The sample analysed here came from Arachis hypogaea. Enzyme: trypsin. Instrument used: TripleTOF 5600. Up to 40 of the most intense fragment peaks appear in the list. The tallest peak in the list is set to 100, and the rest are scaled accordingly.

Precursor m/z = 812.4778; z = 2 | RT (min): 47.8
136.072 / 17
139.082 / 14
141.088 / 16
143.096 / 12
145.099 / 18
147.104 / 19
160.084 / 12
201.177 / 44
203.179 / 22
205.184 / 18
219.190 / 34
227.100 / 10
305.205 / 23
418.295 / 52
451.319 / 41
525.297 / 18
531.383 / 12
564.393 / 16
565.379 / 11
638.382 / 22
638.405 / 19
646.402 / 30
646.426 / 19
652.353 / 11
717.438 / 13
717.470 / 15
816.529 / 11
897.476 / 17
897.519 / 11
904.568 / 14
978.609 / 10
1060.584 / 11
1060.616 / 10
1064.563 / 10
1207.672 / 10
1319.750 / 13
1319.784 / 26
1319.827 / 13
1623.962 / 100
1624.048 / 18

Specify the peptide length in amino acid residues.
Peptide length = 9 residues.

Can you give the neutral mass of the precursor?
1622.941 Da, calculated as (m/z − 1.00728) × 2.

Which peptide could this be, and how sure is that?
{"(itraq8)-LLDAVEDLK(itraq8)": "very strong, 99%"}

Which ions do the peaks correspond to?
mz,ion
418.295,b1
451.319,y1
531.383,b2
564.393,y2
646.402,b3
717.438,b4
816.529,b5
1060.584,b7

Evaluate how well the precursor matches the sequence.
The calculated m/z is 812.4925, so the error is -18.1 ppm.

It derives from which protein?
UspA domain-containing protein (Ahy_A02g006994, A0A445AJS0), residues 111 to 119.